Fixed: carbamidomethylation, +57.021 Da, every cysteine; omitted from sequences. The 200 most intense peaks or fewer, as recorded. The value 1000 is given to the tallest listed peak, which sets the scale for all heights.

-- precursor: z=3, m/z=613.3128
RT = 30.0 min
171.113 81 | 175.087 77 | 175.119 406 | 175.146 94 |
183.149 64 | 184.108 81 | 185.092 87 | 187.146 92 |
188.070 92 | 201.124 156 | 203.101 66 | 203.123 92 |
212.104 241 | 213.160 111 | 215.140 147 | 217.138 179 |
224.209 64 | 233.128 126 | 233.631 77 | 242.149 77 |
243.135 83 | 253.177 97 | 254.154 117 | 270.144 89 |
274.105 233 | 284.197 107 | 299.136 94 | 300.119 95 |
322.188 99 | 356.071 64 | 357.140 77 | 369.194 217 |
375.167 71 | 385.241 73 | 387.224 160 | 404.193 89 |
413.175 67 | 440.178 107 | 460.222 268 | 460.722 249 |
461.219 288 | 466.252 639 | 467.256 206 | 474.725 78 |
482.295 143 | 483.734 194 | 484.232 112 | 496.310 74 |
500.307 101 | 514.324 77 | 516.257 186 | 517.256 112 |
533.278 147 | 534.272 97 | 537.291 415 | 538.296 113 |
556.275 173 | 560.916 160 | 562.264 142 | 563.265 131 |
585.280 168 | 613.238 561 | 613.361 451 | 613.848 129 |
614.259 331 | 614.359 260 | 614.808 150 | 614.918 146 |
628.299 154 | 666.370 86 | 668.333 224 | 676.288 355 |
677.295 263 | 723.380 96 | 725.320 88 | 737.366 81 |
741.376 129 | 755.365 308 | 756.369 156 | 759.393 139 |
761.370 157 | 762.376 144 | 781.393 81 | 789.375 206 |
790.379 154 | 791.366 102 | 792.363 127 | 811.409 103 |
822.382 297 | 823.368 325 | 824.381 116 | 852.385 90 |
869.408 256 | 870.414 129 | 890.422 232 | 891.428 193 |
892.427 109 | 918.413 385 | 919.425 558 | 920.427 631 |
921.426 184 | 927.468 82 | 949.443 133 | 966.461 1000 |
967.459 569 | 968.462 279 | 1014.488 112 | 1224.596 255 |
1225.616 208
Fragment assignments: y1+ 175.119; b3+ 274.105; LGL internal 284.197; PNS internal 299.136; b4-H2O+ 357.140; y4+ 466.252; y4+ isotope 467.256; y9-H2O++ 474.725; y9++ 483.734; y9++ isotope 484.232; y5+ 537.291; y5+ isotope 538.296; b7-H2O+ 628.299; y6+ 668.333; b8-H2O+ 741.376; y7+ 755.365; y7+ isotope 756.369; b8+ 759.393; y8-NH3+ 852.385; y8+ 869.408; y8+ isotope 870.414; y9-NH3+ 949.443; y9+ 966.461; y9+ isotope 967.459; y9+ 2nd isotope 968.462
Best candidate: TGDTTLGLLPNSMAPGHR
Match confidence: very strong
Lower-ranked matches: none found
Elemental formula: C77H128N24O26S
Calculated monoisotopic mass: 1836.9152 Da
Precursor error: +0.7 ppm
Cleavages seen: 9 of 17
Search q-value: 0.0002
Source protein: IQ domain-containing protein N (IQCN, A0A8U0S9D6)
Position in protein: 1507-1524
Precursor neutral mass: 1836.917 Da

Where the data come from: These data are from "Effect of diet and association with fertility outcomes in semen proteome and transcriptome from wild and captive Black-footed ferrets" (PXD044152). The origin of the sample is Mustela nigripes. Semen from wild and captive black-footed ferrets kept on different diets (wild prairie dog diet, control horsemeat diet, vitamin E supplemented diet, carcass diet) was profiled by proteomics and transcriptomics to explore links between diet, captivity and fertility. For proteomics, semen from animals of the same diet group was pooled because protein amounts were small. Recorded for this sample: material: semen (pooled by diet group); method: C18 nanoLC 60 min, Orbitrap Exploris 480, data-dependent acquisition. Proteins were cut into peptides with trypsin.